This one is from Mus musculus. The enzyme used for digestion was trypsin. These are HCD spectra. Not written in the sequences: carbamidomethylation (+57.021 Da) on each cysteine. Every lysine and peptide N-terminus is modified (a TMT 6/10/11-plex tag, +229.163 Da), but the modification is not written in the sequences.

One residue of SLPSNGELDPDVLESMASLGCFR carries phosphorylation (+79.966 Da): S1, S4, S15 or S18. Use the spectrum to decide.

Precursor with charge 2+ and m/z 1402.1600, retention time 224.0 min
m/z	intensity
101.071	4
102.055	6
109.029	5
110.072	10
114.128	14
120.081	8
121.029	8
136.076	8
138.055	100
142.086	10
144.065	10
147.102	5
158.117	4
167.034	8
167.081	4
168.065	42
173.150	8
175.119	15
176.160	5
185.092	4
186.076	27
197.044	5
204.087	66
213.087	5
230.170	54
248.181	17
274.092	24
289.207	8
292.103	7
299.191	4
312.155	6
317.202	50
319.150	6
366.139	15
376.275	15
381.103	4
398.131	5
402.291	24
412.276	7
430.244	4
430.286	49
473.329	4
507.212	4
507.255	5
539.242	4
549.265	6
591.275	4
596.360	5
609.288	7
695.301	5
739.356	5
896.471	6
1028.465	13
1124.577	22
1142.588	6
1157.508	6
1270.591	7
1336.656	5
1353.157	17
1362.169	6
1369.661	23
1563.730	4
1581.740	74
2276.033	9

Take b1 at 317.202 and b2 at 430.286: this evidence fits S4 and not S1. Supporting ion data: y9 at 1028.465, y12 at 1369.661 and y14 at 1581.740. Fit: S4, not S15. Fits S4, not S18: y9 at 1028.465, y12 at 1369.661 and y14 at 1581.740. The modification is located at S4, i.e. SLPS(+79.97)NGELDPDVLESMASLGCFR.

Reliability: near certain, 99%
Fragment ions: 175.119 y1 +R, 539.242 y4 +GCF, 739.356 y6 +SL, 1028.465 y9 +SMA, 1157.508 y10 +E, 1270.591 y11 +L, 1369.661 y12 +V, 1581.740 y14 +PD, 317.202 b1 +S, 430.286 b2 +L, 1563.730 y14-18, 2276.033 y21-98, 412.276 b2-18, 596.360 b4-98, 896.471 b7-98, 1124.577 b9-98, 1336.656 b11-98, 289.207 a1, 402.291 a2, 1353.157 prec-98^2, 312.155 int(PDV), 102.055 immonium E, 120.081 immonium F, 230.170 cleaved tag